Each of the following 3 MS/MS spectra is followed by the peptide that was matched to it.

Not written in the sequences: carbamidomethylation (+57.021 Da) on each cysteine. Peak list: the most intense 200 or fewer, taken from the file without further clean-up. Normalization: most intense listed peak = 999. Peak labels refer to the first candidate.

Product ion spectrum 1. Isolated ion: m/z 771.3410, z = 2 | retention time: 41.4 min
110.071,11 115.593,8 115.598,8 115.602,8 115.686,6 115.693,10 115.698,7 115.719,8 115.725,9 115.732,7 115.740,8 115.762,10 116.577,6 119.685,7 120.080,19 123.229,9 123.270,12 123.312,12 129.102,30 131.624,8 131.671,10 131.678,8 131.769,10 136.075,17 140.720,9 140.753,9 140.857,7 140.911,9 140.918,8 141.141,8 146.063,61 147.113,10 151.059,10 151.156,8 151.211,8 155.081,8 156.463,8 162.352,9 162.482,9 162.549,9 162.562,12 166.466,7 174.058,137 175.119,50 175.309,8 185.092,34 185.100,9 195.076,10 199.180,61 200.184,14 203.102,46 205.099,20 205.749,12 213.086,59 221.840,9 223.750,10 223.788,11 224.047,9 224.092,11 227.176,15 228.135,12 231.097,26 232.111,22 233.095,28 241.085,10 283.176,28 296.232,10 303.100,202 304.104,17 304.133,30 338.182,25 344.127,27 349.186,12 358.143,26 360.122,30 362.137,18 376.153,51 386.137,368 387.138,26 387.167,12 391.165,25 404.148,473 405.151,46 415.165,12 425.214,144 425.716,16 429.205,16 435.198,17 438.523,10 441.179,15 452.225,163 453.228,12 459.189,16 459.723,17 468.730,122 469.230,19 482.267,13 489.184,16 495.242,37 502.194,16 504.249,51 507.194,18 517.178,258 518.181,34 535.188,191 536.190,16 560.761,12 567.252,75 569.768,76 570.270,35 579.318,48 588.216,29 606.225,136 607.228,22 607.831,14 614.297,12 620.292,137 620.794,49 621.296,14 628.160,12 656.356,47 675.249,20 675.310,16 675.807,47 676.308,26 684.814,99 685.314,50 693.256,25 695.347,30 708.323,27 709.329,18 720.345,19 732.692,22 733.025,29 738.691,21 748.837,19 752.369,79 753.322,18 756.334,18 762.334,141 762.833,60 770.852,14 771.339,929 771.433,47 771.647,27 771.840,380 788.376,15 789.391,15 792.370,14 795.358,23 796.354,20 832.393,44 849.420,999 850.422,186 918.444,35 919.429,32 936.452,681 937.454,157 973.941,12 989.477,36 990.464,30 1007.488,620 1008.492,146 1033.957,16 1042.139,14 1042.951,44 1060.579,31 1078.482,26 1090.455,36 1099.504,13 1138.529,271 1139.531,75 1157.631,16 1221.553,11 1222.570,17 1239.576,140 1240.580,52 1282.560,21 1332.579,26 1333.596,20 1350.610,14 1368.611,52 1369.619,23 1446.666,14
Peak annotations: Imm-Y at 136.075, a1 at 146.063, int. PG at 155.081, b1 at 174.058, y1 at 175.119, int. SP at 185.092, int. ET-CO at 203.102, int. TM-CO at 205.099, int. ET-H2O at 213.086, int. ET at 231.097, int. TM at 233.095, int. PGK at 283.176, b2 at 303.100, b2 isotope at 304.104, int. TMA at 304.133, y2 at 338.182, int. ETM-H2O at 344.127, int. ETM at 362.137, a3 at 376.153, b3-H2O at 386.137, b3-H2O isotope at 387.138, int. MASP at 387.167, int. TMAS at 391.165, b3 at 404.148, b3 isotope at 405.151, y7(2+) at 425.214, y7(2+) isotope at 425.716, y3-NH3 at 435.198, y3 at 452.225, y3 isotope at 453.228, y8-H2O(2+) at 459.723, y8(2+) at 468.730, y8(2+) isotope at 469.230, y9-H2O(2+) at 495.242, y9(2+) at 504.249, a4 at 507.194, b4-H2O at 517.178, b4-H2O isotope at 518.181, b4 at 535.188, b4 isotope at 536.190, y10-H2O(2+) at 560.761, y4 at 567.252, y10(2+) at 569.768, y10(2+) isotope at 570.270, b5-H2O at 588.216, b5 at 606.225, b5 isotope at 607.228, y11(2+) at 620.292, y11(2+) isotope at 620.794, y11(2+) 2nd isotope at 621.296, b6-H2O at 675.249, int. PGKDNY at 675.310, y12-H2O(2+) at 675.807, y12-H2O(2+) isotope at 676.308, y12(2+) at 684.814, y12(2+) isotope at 685.314, b6 at 693.256, y5 at 695.347, y6 at 752.369, precursor-H2O(2+) at 762.334, precursor-H2O(2+) isotope at 762.833, precursor(2+) at 771.339, precursor(2+) isotope at 771.840, y7-NH3 at 832.393, y7 at 849.420, y7 isotope at 850.422, y8-H2O at 918.444, y8-NH3 at 919.429, y8 at 936.452, y8 isotope at 937.454, y9-H2O at 989.477, y9-NH3 at 990.464, y9 at 1007.488, y9 isotope at 1008.492, b10 at 1090.455, y10 at 1138.529, y10 isotope at 1139.531, y11 at 1239.576, y11 isotope at 1240.580, y12-H2O at 1350.610, y12 at 1368.611, y12 isotope at 1369.619
Top candidate: [Acetyl]-METMASPGKDNYR
Confidence: firm, 99%

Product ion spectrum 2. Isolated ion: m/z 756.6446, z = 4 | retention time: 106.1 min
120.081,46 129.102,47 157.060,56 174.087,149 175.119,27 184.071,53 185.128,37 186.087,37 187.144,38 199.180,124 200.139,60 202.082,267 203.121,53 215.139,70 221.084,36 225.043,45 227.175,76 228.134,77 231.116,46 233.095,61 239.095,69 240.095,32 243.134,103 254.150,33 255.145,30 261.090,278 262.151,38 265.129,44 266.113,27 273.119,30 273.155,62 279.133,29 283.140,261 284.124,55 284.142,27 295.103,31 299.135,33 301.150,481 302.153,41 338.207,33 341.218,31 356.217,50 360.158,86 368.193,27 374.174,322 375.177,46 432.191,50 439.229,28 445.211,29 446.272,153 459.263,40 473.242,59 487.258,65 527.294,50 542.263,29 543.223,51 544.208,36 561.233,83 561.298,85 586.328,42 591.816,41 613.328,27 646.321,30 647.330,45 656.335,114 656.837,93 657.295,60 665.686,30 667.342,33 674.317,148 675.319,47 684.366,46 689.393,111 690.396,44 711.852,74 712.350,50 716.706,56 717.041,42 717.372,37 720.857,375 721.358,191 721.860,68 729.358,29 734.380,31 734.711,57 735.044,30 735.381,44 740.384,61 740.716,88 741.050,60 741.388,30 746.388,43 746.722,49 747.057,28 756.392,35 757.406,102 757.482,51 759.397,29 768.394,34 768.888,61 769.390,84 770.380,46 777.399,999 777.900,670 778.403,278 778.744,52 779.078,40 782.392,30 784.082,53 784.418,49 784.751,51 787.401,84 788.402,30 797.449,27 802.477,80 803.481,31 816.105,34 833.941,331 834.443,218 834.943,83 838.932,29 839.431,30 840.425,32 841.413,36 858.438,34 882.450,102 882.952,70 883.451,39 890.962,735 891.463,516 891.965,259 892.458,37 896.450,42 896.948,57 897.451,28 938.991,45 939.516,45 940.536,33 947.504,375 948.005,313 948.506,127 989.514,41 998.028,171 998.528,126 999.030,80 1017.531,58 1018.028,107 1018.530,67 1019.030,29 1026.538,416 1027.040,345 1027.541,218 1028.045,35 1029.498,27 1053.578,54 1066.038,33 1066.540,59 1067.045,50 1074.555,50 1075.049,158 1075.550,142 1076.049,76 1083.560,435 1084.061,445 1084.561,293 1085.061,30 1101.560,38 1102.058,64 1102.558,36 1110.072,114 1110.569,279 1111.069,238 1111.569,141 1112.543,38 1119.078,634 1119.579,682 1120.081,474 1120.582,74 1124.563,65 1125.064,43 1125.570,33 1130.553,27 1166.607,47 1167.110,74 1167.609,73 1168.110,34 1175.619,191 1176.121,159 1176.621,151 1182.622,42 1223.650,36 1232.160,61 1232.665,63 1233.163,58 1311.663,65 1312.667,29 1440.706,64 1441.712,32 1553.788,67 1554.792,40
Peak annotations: a2 at 174.087, y1 at 175.119, b2-H2O at 184.071, int. IA at 185.128, int. AN at 186.087, int. TL-CO at 187.144, int. LI-CO at 199.180, int. LN-CO at 200.139, b2 at 202.082, int. VM-CO at 203.121, int. TL at 215.139, int. LI at 227.175, int. LN at 228.134, int. VM at 231.116, int. ME-CO at 233.095, int. EL at 243.134, int. ME at 261.090, y2 at 262.151, int. NGT at 273.119, a3 at 273.155, b3-H2O at 283.140, b3-NH3 at 284.124, b3-H2O isotope at 284.142, b3 at 301.150, b3 isotope at 302.153, int. ELI-H2O at 338.207, int. LNI at 341.218, int. ELI at 356.217, int. VME at 360.158, int. MEL at 374.174, int. MEL isotope at 375.177, b4 at 432.191, y4 at 446.272, int. VMEL at 473.242, int. MELI at 487.258, y9(2+) at 527.294, b5-H2O at 543.223, b5-NH3 at 544.208, b5 at 561.233, y5 at 561.298, y10(2+) at 591.816, a6 at 646.321, y11-H2O(2+) at 647.330, y11(2+) at 656.335, y11(2+) isotope at 656.837, b6-NH3 at 657.295, y17(3+) at 665.686, b6 at 674.317, b6 isotope at 675.319, y6 at 689.393, y6 isotope at 690.396, y12-H2O(2+) at 711.852, y12-H2O(2+) isotope at 712.350, y12(2+) at 720.857, y12(2+) isotope at 721.358, y12(2+) 2nd isotope at 721.860, y20(3+) at 746.388, y20(3+) isotope at 746.722, y20(3+) 2nd isotope at 747.057, y13-H2O(2+) at 768.394, y13-NH3(2+) at 768.888, b7-H2O at 769.390, b7-NH3 at 770.380, y13(2+) at 777.399, y13(2+) isotope at 777.900, y13(2+) 2nd isotope at 778.403, y21(3+) at 784.082, y21(3+) isotope at 784.418, y21(3+) 2nd isotope at 784.751, b7 at 787.401, b7 isotope at 788.402, y7 at 802.477, y7 isotope at 803.481, y14(2+) at 833.941, y14(2+) isotope at 834.443, y14(2+) 2nd isotope at 834.943, b8-H2O at 840.425, b8-NH3 at 841.413, b8 at 858.438, y15-NH3(2+) at 882.450, y15-NH3(2+) isotope at 882.952, y15-NH3(2+) 2nd isotope at 883.451, y15(2+) at 890.962, y15(2+) isotope at 891.463, y15(2+) 2nd isotope at 891.965, y16-NH3(2+) at 938.991, y16(2+) at 947.504, y16(2+) isotope at 948.005, y16(2+) 2nd isotope at 948.506, y17-NH3(2+) at 989.514, y17(2+) at 998.028, y17(2+) isotope at 998.528, y17(2+) 2nd isotope at 999.030, y18-H2O(2+) at 1017.531, y18-NH3(2+) at 1018.028, y18-NH3(2+) isotope at 1018.530, y18-NH3(2+) 2nd isotope at 1019.030, y18(2+) at 1026.538, y18(2+) isotope at 1027.040, y18(2+) 2nd isotope at 1027.541, y18(2+) 3rd isotope at 1028.045, b10 at 1029.498, y9 at 1053.578, y19-H2O(2+) at 1074.555, y19-NH3(2+) at 1075.049, y19-NH3(2+) isotope at 1075.550, y19-NH3(2+) 2nd isotope at 1076.049, y19(2+) at 1083.560, y19(2+) isotope at 1084.061, y19(2+) 2nd isotope at 1084.561, y19(2+) 3rd isotope at 1085.061, a11 at 1102.558, y20-H2O(2+) at 1110.072, y20-NH3(2+) at 1110.569, y20-NH3(2+) isotope at 1111.069, y20-NH3(2+) 2nd isotope at 1111.569, b11-H2O at 1112.543, y20(2+) at 1119.078, y20(2+) isotope at 1119.579, y20(2+) 2nd isotope at 1120.081, y20(2+) 3rd isotope at 1120.582, b11 at 1130.553, y21-H2O(2+) at 1166.607, y21-NH3(2+) at 1167.110, y21-NH3(2+) isotope at 1167.609, y21-NH3(2+) 2nd isotope at 1168.110, y21(2+) at 1175.619, y21(2+) isotope at 1176.121, y21(2+) 2nd isotope at 1176.621, y10 at 1182.622, y22-NH3(2+) at 1223.650, y22(2+) at 1232.160, y22(2+) isotope at 1232.665, y22(2+) 2nd isotope at 1233.163, y11 at 1311.663, y11 isotope at 1312.667, y12 at 1440.706, y12 isotope at 1441.712, y13 at 1553.788, y13 isotope at 1554.792
Top candidate: NSVMELIANGTLNILEEENHIKDALSR
Confidence: firm, 99%

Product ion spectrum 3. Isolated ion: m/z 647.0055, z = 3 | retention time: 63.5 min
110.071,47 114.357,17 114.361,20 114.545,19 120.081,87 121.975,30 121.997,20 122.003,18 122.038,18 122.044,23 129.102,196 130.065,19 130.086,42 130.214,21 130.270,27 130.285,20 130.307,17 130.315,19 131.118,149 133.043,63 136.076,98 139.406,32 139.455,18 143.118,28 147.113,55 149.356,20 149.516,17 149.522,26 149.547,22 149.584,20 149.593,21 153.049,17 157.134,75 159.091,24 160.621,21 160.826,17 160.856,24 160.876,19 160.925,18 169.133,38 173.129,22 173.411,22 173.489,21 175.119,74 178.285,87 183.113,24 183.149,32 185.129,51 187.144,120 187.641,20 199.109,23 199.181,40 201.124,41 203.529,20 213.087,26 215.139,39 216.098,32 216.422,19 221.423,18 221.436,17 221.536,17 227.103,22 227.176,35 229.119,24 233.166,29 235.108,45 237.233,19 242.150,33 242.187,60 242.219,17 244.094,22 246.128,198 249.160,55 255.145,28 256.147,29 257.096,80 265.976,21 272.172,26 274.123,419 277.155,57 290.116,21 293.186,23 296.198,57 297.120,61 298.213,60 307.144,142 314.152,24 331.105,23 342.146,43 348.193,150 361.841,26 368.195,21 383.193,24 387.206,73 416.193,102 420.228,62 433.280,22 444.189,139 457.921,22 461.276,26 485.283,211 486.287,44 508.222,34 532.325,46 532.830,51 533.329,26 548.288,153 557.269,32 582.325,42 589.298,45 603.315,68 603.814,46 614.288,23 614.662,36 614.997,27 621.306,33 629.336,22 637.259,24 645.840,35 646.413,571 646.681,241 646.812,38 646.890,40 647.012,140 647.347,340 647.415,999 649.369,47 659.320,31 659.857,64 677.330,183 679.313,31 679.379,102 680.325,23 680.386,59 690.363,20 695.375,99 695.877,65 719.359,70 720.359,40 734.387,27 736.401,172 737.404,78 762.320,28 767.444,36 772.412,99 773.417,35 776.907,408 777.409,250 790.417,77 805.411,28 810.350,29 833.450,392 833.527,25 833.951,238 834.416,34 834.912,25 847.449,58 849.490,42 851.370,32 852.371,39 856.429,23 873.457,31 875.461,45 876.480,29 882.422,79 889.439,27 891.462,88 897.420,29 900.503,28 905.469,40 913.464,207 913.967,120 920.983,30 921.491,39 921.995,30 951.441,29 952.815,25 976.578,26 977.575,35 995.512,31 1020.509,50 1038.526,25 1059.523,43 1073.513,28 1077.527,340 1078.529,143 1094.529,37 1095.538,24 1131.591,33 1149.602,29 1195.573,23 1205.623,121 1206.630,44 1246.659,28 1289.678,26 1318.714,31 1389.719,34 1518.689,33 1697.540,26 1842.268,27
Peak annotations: y1-H2O at 129.102, y1-NH3 at 130.086, Imm-C(cam) at 133.043, Imm-Y at 136.076, y1 at 147.113, int. AL-CO at 157.134, int. AL at 185.129, int. TI-CO at 187.144, int. TI at 215.139, int. YA at 235.108, int. GAL at 242.150, int. LK at 242.187, a2 at 246.128, int. IY-CO at 249.160, b2 at 274.123, int. IY at 277.155, y2-NH3 at 290.116, y2 at 307.144, int. IYA at 348.193, b3 at 387.206, y3 at 420.228, int. IYAL at 461.276, int. CIYA at 508.222, y5 at 548.288, y11(2+) at 603.315, y11(2+) isotope at 603.814, b5 at 621.306, y6-H2O at 659.320, y12(2+) at 659.857, y6 at 677.330, y13(2+) at 695.375, y13(2+) isotope at 695.877, b6 at 734.387, y14(2+) at 776.907, y14(2+) isotope at 777.409, y7 at 790.417, y15(2+) at 833.450, y15(2+) isotope at 833.951, y8-H2O at 873.457, y8 at 891.462, y16(2+) at 913.464, y16(2+) isotope at 913.967, y9 at 1020.509, y10-H2O at 1059.523, y10 at 1077.527, y10 isotope at 1078.529, b10-H2O at 1131.591, b10 at 1149.602, y11 at 1205.623, y11 isotope at 1206.630, y12 at 1318.714
Top candidate: LCIYALKGETIEGALCK
Confidence: firm, 99%

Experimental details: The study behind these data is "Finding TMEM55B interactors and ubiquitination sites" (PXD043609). The material is from Homo sapiens. Experimental condition: strain: U2OS; material: cells; genotype: overexpression of TMEM55B-GFP; extract: GFP immunoprecipitation, gel bands. Protease for the digest: trypsin. Instrument: Orbitrap Fusion Lumos; fragmentation: HCD.